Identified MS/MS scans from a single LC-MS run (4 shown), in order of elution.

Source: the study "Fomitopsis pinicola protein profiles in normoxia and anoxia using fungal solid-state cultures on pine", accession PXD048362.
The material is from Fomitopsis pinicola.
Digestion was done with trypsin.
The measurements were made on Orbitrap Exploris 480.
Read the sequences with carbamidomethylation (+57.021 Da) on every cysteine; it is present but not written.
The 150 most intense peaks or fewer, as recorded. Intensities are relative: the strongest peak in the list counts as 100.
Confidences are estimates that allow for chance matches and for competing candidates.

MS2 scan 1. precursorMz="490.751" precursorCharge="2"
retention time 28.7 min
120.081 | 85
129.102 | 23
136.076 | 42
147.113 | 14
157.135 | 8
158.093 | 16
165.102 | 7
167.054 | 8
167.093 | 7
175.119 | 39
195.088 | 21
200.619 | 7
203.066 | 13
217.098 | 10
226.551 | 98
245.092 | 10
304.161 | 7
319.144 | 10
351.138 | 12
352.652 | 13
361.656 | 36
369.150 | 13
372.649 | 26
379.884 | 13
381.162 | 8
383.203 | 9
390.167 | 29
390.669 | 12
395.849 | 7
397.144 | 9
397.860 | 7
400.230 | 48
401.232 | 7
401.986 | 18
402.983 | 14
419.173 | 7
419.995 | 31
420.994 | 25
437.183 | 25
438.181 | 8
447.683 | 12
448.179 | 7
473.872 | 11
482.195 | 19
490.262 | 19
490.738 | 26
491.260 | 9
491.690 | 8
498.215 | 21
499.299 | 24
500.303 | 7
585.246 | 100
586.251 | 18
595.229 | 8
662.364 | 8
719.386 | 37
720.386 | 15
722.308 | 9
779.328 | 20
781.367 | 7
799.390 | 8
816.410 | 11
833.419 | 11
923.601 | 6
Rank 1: FNGYVPAGR
ID confidence: very strong
Theoretical neutral mass: 979.4876 Da
Share of listed intensity explained: 32%
Order not shown by the fragments: P6-G8
Peaks accounted for: imm F at 120.081, imm Y at 136.076, y1-NH3 at 158.093, y1 at 175.119, y4++ at 200.619, b2-NH3 at 245.092, b3 at 319.144, y4-NH3 at 383.203, y4 at 400.230, y4 M+1 at 401.232, y5 at 499.299, y5 M+1 at 500.303, y6 at 662.364, y7 at 719.386, y7 M+1 at 720.386, y8-NH3 at 816.410, y8 at 833.419

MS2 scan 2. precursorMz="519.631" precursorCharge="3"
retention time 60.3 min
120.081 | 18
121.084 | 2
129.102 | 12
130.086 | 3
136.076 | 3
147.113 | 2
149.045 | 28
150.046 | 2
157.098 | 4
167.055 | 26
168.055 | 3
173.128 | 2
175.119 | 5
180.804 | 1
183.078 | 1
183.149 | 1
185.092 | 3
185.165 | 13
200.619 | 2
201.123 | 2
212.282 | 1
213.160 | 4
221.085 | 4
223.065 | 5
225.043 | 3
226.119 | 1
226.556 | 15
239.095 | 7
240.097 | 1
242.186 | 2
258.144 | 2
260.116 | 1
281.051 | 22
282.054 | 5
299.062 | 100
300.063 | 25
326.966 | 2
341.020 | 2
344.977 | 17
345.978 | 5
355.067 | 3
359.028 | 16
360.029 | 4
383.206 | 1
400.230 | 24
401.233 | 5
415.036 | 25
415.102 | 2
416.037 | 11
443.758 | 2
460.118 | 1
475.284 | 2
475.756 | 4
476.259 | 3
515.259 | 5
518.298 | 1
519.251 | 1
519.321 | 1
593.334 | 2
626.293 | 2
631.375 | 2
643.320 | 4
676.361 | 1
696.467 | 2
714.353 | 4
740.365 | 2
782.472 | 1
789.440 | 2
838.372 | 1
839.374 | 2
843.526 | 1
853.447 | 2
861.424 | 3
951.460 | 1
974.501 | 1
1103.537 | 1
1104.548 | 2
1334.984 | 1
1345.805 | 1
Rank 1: LVLKELFAQDPQR
ID confidence: very strong
Theoretical neutral mass: 1555.8722 Da
Share of listed intensity explained: 19%
Order not shown by the fragments: L1-V2, L3-K4, P11-Q12
Peaks accounted for: imm F at 120.081, imm F M+1 at 121.084, y1 at 175.119, a2 at 185.165, y3++ at 200.619, b2 at 213.160, y3-NH3 at 383.206, y3 at 400.230, y3 M+1 at 401.233, y4 at 515.259, int KELF at 518.298, y5-NH3 at 626.293, y5 at 643.320, b6 at 696.467, y6 at 714.353, b7 at 843.526, y7 at 861.424, y8 at 974.501, y9 at 1103.537

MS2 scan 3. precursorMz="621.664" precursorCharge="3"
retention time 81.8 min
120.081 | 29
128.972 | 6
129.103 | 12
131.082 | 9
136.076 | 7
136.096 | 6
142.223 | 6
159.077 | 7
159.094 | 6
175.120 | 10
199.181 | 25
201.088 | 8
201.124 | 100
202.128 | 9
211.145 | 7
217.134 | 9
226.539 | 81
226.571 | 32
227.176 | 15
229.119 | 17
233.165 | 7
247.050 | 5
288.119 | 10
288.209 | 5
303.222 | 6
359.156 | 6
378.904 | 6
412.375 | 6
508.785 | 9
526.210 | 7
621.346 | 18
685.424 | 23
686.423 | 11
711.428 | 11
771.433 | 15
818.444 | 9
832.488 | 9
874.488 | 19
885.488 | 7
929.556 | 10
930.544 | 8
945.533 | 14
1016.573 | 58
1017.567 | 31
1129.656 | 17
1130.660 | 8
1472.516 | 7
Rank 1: DISAEAFIAAYASHLKR
ID confidence: strong
Theoretical neutral mass: 1861.9686 Da
Share of listed intensity explained: 47%
Order not shown by the fragments: D1-I2, S3-F7, A12-K16
Peaks accounted for: imm F at 120.081, int SA-CO at 131.082, imm Y at 136.076, int SA at 159.077, y1 at 175.120, int AE at 201.088, a2 at 201.124, a2 M+1 at 202.128, b2 at 229.119, int SAE at 288.119, int SAEA at 359.156, y9++ at 508.785, y6 at 711.428, y7 at 874.488, y8 at 945.533, y9 at 1016.573, y10 at 1129.656, y10 M+1 at 1130.660

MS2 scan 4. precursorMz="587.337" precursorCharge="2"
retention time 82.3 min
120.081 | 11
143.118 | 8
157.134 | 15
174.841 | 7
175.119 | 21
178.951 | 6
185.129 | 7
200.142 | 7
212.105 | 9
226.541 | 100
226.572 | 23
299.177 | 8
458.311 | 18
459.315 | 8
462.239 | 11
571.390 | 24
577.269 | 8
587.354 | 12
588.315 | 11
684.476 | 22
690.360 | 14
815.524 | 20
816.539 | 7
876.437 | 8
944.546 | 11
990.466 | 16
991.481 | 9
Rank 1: AGTEMLIGLLR
ID confidence: very strong
Theoretical neutral mass: 1172.6587 Da
Share of listed intensity explained: 32%
Order not shown by the fragments: A1-T3, G8-L10
Peaks accounted for: y1 at 175.119, b3-H2O at 212.105, y4 at 458.311, y4 M+1 at 459.315, y5 at 571.390, y6 at 684.476, y7 at 815.524, y8 at 944.546